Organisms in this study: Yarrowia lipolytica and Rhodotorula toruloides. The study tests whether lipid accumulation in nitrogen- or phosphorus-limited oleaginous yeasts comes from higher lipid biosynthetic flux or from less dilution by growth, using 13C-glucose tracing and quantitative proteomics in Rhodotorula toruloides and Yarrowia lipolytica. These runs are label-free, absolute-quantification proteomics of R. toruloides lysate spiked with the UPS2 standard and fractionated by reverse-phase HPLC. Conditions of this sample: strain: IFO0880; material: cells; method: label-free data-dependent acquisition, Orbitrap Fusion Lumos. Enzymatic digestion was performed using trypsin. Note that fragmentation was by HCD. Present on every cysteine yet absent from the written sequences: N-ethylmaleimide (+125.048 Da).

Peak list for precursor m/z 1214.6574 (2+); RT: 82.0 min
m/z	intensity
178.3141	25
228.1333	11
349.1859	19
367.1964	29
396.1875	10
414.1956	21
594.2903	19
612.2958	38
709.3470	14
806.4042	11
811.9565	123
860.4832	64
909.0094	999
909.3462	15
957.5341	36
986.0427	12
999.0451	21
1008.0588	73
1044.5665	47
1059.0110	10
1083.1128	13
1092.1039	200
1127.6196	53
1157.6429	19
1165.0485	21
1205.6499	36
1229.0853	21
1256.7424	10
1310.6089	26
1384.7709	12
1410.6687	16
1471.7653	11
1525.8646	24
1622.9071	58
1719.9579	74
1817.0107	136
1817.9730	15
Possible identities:
1) SSAPAPTPPPPTAVISPELTAAISR | confident, 99%
Formula: C108H178N28O35
Calculated mass: 2427.3009 Da
Precursor mass error: -0.3 ppm
Intensity explained: 90%
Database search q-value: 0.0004
Fragment annotation:
860.4832 y8
957.5341 y9
1044.5665 y10
1157.6429 y11
1525.8646 y15
1622.9071 y16
811.9565 y16(2+)
1719.9579 y17
1817.0107 y18
909.0094 y18(2+)
1008.0588 y20(2+)
1092.1039 y22(2+)
1127.6196 y23(2+)
414.1956 b5
612.2958 b7
709.3470 b8
806.4042 b9
1471.7653 b16
999.0451 y20-H2O(2+)
396.1875 b5-H2O
594.2903 b7-H2O
1205.6499 prec-H2O(2+)
367.1964 int. PAPT